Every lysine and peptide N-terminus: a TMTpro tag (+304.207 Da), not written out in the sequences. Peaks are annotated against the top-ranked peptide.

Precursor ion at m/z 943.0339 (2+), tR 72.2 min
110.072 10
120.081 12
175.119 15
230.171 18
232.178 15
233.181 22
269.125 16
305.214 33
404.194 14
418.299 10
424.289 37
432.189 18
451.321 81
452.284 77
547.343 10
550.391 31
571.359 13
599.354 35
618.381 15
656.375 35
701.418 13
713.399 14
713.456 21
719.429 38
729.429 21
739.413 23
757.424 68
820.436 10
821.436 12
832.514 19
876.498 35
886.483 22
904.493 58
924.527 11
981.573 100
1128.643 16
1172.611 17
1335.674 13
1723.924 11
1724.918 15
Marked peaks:
imm. F: 120.081
int. PGN: 269.125
intact tag: 305.214
a1+: 424.289
int. PGNY: 432.189
y1+: 451.321
b1+: 452.284
y2+: 550.391
a2+: 571.359
b2+: 599.354
b3+: 656.375
y3+: 713.456
a4+: 729.429
b4-H2O+: 739.413
b4+: 757.424
a5+: 876.498
b5-H2O+: 886.483
b5+: 904.493
y6+: 981.573
y7+: 1128.643
b8+: 1172.611
b9+: 1335.674
Call: FFGTFPGNYVK
Certainty: 99%
PTMs: only the fixed ones | Formula: C80[13C]14H135N15[15N]4O21 | Cleavages seen: 8 of 10 | Source protein: Sorbin and SH3 domain-containing protein 2 (Sorbs2, Q3UTJ2) | Position in protein: 1168-1178 | Species: Mus musculus | Neutral mass: 1884.053 Da | Order not shown by the fragments: P6-N8

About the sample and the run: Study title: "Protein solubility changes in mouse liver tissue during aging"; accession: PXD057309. organism=Mus musculus. Experimental condition: run type: fraction series; material: liver; fraction: 22. The sample was digested using trypsin. The spectra come from Orbitrap Exploris 480, and fragmentation was by HCD.